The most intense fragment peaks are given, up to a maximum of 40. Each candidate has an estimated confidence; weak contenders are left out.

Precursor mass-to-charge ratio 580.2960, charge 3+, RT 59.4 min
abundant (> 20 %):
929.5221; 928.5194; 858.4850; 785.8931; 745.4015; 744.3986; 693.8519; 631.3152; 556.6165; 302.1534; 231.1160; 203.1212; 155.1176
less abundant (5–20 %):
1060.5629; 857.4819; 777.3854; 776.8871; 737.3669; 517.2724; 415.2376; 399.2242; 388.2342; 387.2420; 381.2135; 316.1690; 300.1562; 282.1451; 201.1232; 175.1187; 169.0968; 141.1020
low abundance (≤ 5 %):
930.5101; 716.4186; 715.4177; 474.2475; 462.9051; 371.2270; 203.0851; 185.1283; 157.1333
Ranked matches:
  APPSPLNDAESLSERR [90%]
Formula: C72H119N23O27 | Calculated monoisotopic mass: 1737.8646 Da | Matched intensity: 27% | Cleavages seen: 6 of 15 | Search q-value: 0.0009
Peak assignments: 175.1187 [y1], 474.2475 [y8++], 693.8519 [y12++], 737.3669 [y13++], 785.8931 [y14++], 556.6165 [y15+++], 169.0968 [b2], 776.8871 [y14-H2O++], 777.3854 [y14-NH3++], 141.1020 [a2], 282.1451 [PPS internal]

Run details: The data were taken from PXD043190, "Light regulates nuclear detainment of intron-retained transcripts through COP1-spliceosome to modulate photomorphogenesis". Taxonomy: Arabidopsis thaliana. Recorded for this sample: genotype: DCS3 overexpression (HA tag); treatment: immunoprecipitation bait DCS3 (HA tag). Protease for the digest: trypsin. Precursors were fragmented using HCD; instrument: Orbitrap Fusion.